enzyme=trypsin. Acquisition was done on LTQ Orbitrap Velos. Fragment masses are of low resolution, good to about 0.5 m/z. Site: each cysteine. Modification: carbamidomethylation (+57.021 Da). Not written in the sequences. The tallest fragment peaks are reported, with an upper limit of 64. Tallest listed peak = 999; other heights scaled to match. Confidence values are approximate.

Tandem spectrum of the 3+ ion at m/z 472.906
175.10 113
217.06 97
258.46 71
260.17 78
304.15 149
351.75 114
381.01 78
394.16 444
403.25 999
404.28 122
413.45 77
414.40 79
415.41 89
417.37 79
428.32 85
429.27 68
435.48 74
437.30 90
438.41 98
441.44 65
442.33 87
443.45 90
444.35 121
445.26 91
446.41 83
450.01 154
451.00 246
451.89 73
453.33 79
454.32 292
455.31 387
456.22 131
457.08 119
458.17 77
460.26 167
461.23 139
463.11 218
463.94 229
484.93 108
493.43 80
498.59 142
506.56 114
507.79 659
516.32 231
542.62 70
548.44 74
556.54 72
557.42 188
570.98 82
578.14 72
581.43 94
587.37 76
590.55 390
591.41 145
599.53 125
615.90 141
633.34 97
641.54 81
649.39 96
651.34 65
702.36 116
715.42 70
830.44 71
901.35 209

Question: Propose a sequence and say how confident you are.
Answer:
1) NW[+31.9898]VSPVDAIVER [fairly confident, 85%]

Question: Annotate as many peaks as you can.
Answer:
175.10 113 y_1
217.06 97 ?
258.46 71 ?
260.17 78 ?
304.15 149 y_2
351.75 114 y_6(2+)
381.01 78 ?
394.16 444 ?
403.25 999 y_3
404.28 122 y_3 13C
413.45 77 ?
414.40 79 ?
415.41 89 ?
417.37 79 ?
428.32 85 ?
429.27 68 ?
435.48 74 ?
437.30 90 ?
438.41 98 ?
441.44 65 ?
442.33 87 b_8-H2O(2+)
443.45 90 ?
444.35 121 ?
445.26 91 ?
446.41 83 ?
450.01 154 y_8(2+)
451.00 246 ?
451.89 73 ?
453.33 79 ?
454.32 292 ?
455.31 387 ?
456.22 131 ?
457.08 119 ?
458.17 77 ?
460.26 167 ?
461.23 139 ?
463.11 218 ?
463.94 229 ?
484.93 108 ?
493.43 80 y_9(2+)
498.59 142 ?
506.56 114 ?
507.79 659 b_9(2+)
516.32 231 y_4
542.62 70 ?
548.44 74 b_10-H2O(2+)
556.54 72 ?
557.42 188 b_10(2+)
570.98 82 ?
578.14 72 ?
581.43 94 ?
587.37 76 y_5
590.55 390 ?
591.41 145 ?
599.53 125 ?
615.90 141 ?
633.34 97 ?
641.54 81 ?
649.39 96 ?
651.34 65 ?
702.36 116 y_6
715.42 70 b_6
830.44 71 b_7
901.35 209 b_8

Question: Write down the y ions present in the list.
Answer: y1, y2, y3, y4, y5, y6, y8 and y9.